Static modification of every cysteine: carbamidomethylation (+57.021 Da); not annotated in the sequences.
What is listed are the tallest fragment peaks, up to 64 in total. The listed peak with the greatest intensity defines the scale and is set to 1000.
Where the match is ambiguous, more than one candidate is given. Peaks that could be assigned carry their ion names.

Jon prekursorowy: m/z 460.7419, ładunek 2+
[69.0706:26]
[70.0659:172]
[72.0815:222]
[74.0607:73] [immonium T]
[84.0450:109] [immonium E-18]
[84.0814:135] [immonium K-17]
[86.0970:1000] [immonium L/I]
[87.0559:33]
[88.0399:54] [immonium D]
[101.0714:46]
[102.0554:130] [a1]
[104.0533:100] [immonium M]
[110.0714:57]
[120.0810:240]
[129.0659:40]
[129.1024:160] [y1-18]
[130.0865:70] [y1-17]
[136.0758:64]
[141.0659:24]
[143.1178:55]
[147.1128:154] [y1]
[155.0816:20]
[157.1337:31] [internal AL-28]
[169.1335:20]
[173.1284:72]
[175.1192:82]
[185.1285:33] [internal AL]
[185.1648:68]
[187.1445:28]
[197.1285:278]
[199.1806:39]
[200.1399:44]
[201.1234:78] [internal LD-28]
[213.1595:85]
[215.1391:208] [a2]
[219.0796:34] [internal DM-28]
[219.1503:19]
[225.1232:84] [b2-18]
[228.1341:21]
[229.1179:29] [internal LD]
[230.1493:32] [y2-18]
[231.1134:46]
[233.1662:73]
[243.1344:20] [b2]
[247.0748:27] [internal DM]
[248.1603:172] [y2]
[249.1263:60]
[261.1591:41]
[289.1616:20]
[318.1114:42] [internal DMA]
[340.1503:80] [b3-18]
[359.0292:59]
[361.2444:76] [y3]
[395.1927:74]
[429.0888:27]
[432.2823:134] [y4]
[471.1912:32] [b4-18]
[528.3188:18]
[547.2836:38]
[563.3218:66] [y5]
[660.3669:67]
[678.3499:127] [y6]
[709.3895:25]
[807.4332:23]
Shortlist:
1. ELDMALTK (confident)
Mods: none; Formula: C39H69N9O14S; Monoisotopic mass: 919.4685 Da; Mass error: +0.8 ppm; Neutral mass: 919.469 Da

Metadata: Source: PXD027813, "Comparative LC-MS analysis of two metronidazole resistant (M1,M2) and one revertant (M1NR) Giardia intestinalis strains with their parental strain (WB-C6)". Sample species: Giardia lamblia ATCC 50803. Experimental condition: material: trophozoite cells; medium: TYI-S-33; strain: WB-C6; genotype: parental, metronidazole sensitive. Proteins were proteolysed with trypsin. Spectra were acquired by HCD fragmentation; the instrument was Q Exactive Plus.